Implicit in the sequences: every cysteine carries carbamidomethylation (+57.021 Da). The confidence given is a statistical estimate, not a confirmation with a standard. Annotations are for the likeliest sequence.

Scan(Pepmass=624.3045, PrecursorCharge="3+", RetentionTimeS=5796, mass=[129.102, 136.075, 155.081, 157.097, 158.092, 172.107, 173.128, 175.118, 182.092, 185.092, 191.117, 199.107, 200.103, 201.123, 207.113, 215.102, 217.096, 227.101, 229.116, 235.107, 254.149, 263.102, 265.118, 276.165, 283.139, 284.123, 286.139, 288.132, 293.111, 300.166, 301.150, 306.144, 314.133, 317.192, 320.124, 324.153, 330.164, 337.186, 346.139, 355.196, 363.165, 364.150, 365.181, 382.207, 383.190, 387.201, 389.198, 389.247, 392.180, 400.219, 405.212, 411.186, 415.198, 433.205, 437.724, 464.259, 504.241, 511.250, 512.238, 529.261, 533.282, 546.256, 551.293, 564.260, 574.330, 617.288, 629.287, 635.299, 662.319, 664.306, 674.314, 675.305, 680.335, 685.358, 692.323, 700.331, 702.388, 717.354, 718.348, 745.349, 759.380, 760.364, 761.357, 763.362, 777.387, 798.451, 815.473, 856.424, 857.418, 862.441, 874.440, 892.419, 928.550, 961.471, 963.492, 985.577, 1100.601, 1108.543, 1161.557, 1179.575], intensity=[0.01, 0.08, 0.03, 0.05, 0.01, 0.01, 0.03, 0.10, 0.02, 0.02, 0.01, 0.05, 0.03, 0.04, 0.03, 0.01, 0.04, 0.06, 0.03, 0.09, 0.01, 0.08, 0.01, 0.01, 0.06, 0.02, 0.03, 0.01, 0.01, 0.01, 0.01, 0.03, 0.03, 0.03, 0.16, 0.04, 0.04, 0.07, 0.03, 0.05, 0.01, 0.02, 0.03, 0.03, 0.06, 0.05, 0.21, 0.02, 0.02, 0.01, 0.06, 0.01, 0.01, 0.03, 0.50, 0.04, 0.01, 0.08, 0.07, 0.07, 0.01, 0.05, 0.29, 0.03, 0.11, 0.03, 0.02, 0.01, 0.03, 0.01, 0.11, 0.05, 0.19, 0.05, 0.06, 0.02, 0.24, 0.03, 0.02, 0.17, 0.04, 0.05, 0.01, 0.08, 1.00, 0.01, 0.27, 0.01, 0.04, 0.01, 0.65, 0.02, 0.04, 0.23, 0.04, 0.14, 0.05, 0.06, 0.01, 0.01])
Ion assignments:
136.075,Y immonium
157.097,int SP-CO
158.092,y1-NH3
172.107,a2
173.128,int TV-CO
175.118,y1
182.092,b2-H2O
185.092,int SP
199.107,int PE-CO
200.103,b2
201.123,int TV
207.113,int YA-CO
227.101,int PE
229.116,int VE
235.107,int YA
265.118,int EY-CO
283.139,b3-H2O
284.123,b3-NH3
288.132,int AFS-H2O
293.111,int EY
300.166,y3-NH3
301.150,b3
306.144,int AFS
314.133,int PES
317.192,y3
324.153,int PPE
330.164,int TVE
346.139,int EYA-H2O
364.150,int EYA
382.207,b4-H2O
383.190,b4-NH3
389.198,y7++
392.180,int VEY
400.219,b4
411.186,int SPPE
437.724,y8++
464.259,y4
511.250,b5-H2O
512.238,b5-NH3
529.261,b5
533.282,y5-H2O
546.256,y10-NH3++
551.293,y5
629.287,int PPESFA
662.319,y6-H2O
674.314,b6-H2O
680.335,y6
692.323,b6
745.349,b7-H2O
759.380,y7-H2O
760.364,y7-NH3
763.362,b7
777.387,y7
856.424,y8-H2O
857.418,y8-NH3
874.440,y8
892.419,b8-H2O
961.471,y9
1108.543,y10
1161.557,y11-H2O
1179.575,y11
Best candidate: QATVEYAFSPPESFAAR (secure, 99%)
Modified residues: none
Chemical formula: C85H123N21O27
Theoretical neutral mass: 1869.8897 Da
Explained intensity: 73%
Bonds covered: 14 of 16
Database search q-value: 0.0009
Taxon: Mytilus edulis
Precursor neutral mass: 1869.892 Da

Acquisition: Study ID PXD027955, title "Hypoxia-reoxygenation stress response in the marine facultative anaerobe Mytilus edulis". The origin of the sample is Mytilus edulis. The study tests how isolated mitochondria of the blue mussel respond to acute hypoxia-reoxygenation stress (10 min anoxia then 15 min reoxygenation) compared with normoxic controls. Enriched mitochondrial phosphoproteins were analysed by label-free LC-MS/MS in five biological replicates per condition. Conditions of this sample: material: digestive gland mitochondria; extract: phosphoprotein enrichment; treatment: hypoxia-reoxygenation (10 min anoxia, 15 min reoxygenation). The protein sample was treated with trypsin for digestion. The instrument in this experiment was Q Exactive.